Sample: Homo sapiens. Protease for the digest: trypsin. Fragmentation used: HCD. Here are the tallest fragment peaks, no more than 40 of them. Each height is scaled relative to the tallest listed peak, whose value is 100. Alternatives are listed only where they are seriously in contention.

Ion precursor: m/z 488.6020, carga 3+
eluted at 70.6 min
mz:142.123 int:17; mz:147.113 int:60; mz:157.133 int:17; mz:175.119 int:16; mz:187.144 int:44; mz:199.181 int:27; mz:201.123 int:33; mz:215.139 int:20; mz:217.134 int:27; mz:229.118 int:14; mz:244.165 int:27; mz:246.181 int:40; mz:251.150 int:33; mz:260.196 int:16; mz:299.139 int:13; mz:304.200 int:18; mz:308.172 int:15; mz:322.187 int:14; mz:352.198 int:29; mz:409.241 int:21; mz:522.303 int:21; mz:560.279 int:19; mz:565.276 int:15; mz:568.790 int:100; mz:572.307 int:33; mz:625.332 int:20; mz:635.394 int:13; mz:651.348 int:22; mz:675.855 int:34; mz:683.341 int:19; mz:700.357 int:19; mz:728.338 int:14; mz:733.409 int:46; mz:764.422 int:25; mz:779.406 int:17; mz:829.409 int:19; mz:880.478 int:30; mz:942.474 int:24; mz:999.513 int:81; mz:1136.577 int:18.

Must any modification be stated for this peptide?
Yes, list deamidation on Q7.

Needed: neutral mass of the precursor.
1462.784 Da, the result of (m/z minus 1.00728) times 3.

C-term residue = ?
K, that is, lysine.

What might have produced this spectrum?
{"LTLHGLQ[Deamidated]QYYVK": 0.98}

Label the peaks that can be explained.
147.113 [y1] | 187.144 [a2] | 215.139 [b2] | 246.181 [y2] | 251.150 [internal LH] | 308.172 [internal LHG] | 352.198 [internal TLH] | 409.241 [y3] | 522.303 [b5] | 560.279 [y9-NH3++] | 568.790 [y9++] | 572.307 [y4] | 625.332 [y10++] | 675.855 [y11++] | 683.341 [y5-NH3] | 764.422 [b7] | 829.409 [y6] | 999.513 [y8] | 1136.577 [y9]

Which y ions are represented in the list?
y1, y2, y3, y4, y6, y8, y9, y10 and y11.